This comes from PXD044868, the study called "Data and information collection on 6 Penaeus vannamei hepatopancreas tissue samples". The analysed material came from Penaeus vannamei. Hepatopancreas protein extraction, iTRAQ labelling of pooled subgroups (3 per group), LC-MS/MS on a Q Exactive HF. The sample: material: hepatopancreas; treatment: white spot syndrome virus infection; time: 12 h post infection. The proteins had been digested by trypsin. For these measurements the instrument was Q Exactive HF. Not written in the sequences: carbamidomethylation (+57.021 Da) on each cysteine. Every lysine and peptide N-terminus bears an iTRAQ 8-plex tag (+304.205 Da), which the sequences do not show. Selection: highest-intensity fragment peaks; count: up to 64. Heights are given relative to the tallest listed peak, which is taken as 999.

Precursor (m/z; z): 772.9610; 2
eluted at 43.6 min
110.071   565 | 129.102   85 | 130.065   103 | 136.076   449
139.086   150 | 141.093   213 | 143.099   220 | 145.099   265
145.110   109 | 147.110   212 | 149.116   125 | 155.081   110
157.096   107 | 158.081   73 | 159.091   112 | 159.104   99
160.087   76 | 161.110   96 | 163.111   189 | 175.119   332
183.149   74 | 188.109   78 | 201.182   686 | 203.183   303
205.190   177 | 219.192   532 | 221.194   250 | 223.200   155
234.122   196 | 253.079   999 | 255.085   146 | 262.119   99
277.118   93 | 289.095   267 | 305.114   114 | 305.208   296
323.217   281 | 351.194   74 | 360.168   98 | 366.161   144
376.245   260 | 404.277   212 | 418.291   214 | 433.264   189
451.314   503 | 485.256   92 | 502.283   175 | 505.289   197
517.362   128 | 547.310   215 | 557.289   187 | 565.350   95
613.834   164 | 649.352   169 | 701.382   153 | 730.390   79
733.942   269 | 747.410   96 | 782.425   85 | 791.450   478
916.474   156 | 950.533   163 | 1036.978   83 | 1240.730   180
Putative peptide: AEIESFIK
Confidence: probable, 90%
PTMs: only the fixed ones
Chemical formula: C57[13C]14H117N15[15N]2O20
Share of listed intensity explained: 8%
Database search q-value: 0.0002
Protein: Protein disulfide-isomerase (C7M84_004883, A0A423TJ95)
Organism: Penaeus vannamei
Order taken from the database: I3-E4, S5-I7
Peaks accounted for: 376.245: b1; 451.314: y1; 505.289: b2; 747.410: b4